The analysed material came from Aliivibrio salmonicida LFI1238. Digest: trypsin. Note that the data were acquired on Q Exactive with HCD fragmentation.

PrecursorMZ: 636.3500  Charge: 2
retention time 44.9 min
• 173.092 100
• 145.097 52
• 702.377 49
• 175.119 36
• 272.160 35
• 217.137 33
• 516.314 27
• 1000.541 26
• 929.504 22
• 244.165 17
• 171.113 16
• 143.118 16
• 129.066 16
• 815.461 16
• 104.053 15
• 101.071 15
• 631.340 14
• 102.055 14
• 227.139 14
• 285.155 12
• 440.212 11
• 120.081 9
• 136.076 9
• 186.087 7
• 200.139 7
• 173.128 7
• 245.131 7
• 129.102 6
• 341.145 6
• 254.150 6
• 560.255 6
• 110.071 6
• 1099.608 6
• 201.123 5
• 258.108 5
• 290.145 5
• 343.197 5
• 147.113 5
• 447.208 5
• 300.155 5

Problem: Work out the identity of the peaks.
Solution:
175.119 y1
290.145 y2
516.314 y4
631.340 y5
702.377 y6
815.461 y7
929.504 y8
1000.541 y9
1099.608 y10
173.092 b2
272.160 b3
343.197 b4
254.150 b3-H2O
440.212 b5-NH3
145.097 a2
244.165 a3
143.118 int(AV-CO)
171.113 int(AV)
186.087 int(AN)
285.155 int(VAN)
300.155 int(IAD)

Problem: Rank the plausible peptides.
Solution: TAVANIADLLDR [very high]

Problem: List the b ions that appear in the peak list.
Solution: b2, b3 and b4.